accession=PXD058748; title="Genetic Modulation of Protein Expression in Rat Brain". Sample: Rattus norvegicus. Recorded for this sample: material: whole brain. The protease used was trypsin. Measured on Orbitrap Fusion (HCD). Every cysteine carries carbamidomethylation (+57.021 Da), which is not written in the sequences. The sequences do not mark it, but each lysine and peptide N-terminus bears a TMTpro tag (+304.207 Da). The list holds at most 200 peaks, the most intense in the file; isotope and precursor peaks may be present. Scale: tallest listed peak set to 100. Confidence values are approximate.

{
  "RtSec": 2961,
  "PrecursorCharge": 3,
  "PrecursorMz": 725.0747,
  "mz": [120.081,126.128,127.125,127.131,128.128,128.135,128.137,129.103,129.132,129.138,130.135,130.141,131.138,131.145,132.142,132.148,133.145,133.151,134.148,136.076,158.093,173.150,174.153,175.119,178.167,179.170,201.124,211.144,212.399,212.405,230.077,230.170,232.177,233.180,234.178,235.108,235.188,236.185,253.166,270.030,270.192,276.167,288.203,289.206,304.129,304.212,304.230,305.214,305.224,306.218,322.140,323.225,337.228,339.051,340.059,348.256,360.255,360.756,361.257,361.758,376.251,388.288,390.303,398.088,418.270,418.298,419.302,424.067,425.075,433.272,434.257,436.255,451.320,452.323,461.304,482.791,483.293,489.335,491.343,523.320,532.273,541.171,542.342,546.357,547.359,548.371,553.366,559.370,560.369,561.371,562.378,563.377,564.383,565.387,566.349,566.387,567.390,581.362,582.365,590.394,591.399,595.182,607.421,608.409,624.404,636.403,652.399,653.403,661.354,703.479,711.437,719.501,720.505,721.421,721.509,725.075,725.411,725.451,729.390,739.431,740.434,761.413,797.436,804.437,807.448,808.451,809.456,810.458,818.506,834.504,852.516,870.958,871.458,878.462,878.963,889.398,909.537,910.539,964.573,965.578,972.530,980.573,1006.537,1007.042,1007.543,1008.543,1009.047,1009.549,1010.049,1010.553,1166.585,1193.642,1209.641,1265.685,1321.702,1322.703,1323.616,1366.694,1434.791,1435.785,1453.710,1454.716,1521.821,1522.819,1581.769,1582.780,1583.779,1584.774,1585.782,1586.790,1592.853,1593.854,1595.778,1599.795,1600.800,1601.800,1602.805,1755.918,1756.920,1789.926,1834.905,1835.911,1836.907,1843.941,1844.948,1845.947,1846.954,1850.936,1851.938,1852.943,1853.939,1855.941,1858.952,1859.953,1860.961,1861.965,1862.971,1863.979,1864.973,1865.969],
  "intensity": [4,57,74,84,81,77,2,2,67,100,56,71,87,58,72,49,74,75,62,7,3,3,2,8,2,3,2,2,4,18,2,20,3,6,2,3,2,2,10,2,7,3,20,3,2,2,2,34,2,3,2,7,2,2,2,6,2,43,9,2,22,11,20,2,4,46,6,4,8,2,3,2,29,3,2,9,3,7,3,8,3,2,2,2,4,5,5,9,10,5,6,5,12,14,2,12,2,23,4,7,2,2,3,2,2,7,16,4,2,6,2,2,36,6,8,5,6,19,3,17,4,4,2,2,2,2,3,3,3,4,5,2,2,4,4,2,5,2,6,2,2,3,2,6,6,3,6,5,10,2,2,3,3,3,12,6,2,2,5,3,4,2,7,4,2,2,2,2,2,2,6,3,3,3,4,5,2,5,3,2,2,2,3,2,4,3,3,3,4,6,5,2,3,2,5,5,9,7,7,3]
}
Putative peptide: LYASLGANDEDIRK
Match confidence: almost certain
Elemental formula: C83[13C]14H159N21[15N]4O30 | Theoretical neutral mass: 2172.2036 Da | Precursor error: -0.6 ppm | Explained intensity: 75% | Cleavages seen: 12 of 13 | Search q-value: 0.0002 | Order not fixed by the main ion series: N8-D9
Ions assigned:
ion	m/z
y1+	451.32
y2+	607.42
y2++	304.21
y3+	720.51
y3++	360.76
y4++	418.27
y5+	964.57
y5++	482.79
y7+	1193.64
y9+	1321.70
y9++	661.35
y10+	1434.79
y11+	1521.82
y11++	761.41
y12+	1592.85
y13+	1755.92
y13++	878.46
b1+	418.30
b2+	581.36
b3+	652.40
b4+	739.43
b5+	852.52
b6+	909.54
b7+	980.57
b9+	1209.64
b11+	1453.71
y2-NH3+	590.39
y3-NH3+	703.48
y4-NH3+	818.51
b4-H2O+	721.42
b5-H2O+	834.50
a1+	390.30
a2+	553.37
a3+	624.40
a4+	711.44
prec+++	725.08
int. SL	201.12
int. ND	230.08
int. YA	235.11
int. IR	270.19
int. YAS-H2O	304.13
int. YAS	322.14
imm Y	136.08
cleaved tag	305.21
tag reporter	126.13
tag reporter	127.13
tag reporter	127.13
tag reporter	128.13
tag reporter	128.14
tag reporter	128.14
tag reporter	129.13
tag reporter	129.14
tag reporter	130.14
tag reporter	130.14
tag reporter	131.14
tag reporter	131.15
tag reporter	132.14
tag reporter	132.15
tag reporter	133.15
tag reporter	133.15
tag reporter	134.15
cleaved tag 13C	306.22
y3++ 13C	361.26
y3++ 13C2	361.76
b1+ 13C	419.30
y1+ 13C	452.32
y5++ 13C	483.29
b2+ 13C	582.37
y2-NH3+ 13C	591.40
b3+ 13C	653.40
y3+ 13C	721.51
prec+++ 13C	725.41
b4+ 13C	740.43
y13++ 13C	878.96
b6+ 13C	910.54
y5+ 13C	965.58
y9+ 13C	1322.70
y10+ 13C	1435.79
b11+ 13C	1454.72
y11+ 13C	1522.82
y12+ 13C	1593.85
y13+ 13C	1756.92